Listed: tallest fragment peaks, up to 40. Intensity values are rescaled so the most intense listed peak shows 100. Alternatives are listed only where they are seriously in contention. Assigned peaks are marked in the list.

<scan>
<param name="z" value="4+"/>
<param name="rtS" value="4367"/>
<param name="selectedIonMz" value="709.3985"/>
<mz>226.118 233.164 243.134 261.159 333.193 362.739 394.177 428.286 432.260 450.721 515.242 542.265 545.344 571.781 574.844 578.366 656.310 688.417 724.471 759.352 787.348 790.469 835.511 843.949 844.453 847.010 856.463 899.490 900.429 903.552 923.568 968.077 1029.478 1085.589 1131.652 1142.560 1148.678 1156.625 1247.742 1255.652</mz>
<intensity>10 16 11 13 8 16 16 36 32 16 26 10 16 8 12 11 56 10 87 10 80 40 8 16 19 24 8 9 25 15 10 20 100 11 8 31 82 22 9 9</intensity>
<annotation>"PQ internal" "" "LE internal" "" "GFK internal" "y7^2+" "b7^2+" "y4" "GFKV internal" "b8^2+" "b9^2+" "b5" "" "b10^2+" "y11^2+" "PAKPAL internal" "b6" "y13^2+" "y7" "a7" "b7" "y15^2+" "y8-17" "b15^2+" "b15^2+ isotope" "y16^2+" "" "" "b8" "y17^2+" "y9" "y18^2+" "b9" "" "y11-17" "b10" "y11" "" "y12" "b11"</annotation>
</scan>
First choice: RNAAENMLEILGFKVPQAQPAKPALK
Reliability: 0.99
Other candidates: none found
Elemental formula: C127H212N36O35S
Monoisotopic mass: 2833.5637 Da
Explained intensity: 90%
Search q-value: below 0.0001
Organism: Mus musculus
Neutral mass: 2833.565 Da
Order taken from the database: R1-E5, G12-F13, P16-Q17, A18-Q19, P20-K22, P23-K26

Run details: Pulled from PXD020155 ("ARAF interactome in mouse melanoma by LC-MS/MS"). The biological source of the sample is Mus musculus. Sample conditions: strain: NRAS-mutated mouse melanoma cells; material: cultured melanoma cells; medium: HAM F-12 with 10% fetal bovine serum; extract: anti-ARAF immunoprecipitation, on-bead tryptic digest. Peptides were produced with trypsin as the protease. Data were collected with HCD fragmentation on Q Exactive HF-X.